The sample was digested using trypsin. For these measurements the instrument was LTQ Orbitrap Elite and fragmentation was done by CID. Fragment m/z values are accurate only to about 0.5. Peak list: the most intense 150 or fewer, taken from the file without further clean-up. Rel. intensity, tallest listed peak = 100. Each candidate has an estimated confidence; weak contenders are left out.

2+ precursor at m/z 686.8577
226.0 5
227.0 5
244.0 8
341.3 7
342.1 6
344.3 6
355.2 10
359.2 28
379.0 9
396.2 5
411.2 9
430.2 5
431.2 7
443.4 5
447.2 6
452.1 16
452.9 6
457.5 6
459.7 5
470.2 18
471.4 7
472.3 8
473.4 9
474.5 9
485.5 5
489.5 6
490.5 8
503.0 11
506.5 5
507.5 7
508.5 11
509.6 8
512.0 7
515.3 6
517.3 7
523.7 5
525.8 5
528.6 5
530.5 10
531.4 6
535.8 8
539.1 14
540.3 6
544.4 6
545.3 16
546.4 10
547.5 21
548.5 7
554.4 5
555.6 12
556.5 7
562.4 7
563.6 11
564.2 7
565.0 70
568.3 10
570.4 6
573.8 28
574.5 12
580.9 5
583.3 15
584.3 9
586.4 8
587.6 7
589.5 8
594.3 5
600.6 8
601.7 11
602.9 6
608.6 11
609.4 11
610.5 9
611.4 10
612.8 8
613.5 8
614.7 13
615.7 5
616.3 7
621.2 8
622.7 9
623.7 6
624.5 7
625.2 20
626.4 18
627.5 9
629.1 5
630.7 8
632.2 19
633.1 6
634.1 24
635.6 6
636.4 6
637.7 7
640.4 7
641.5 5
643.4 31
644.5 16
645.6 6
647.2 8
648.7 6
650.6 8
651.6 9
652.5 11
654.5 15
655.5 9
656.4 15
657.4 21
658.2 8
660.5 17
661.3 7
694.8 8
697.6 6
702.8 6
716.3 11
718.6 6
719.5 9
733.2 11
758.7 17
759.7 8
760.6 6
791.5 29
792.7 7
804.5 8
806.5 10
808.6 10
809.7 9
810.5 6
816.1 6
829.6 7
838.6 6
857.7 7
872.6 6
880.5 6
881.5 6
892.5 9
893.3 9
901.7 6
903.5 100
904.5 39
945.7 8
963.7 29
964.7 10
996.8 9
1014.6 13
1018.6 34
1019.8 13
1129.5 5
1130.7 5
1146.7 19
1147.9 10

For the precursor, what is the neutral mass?
1371.701 Da, which is the difference m/z − 1.00728 multiplied by 2.

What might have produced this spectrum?
LIQDPSSSADALR (very high, 99%)

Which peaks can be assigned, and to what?
359.2,y3
545.3,y5
632.2,y6
719.5,y7
806.5,y8
903.5,y9
1018.6,y10
1146.7,y11
573.8,y11(2+)
355.2,b3
470.2,b4
654.5,b6
1014.6,b10
1129.5,y11-17
565.0,y11-18(2+)
636.4,b6-18
881.5,b9-18
452.1,b4-18 or y9(2+)
633.1,y6 isotope
904.5,y9 isotope
1019.8,y10 isotope

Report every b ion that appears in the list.
b3, b4, b6 and b10.

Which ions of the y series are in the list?
y3, y5, y6, y7, y8, y9, y10 and y11.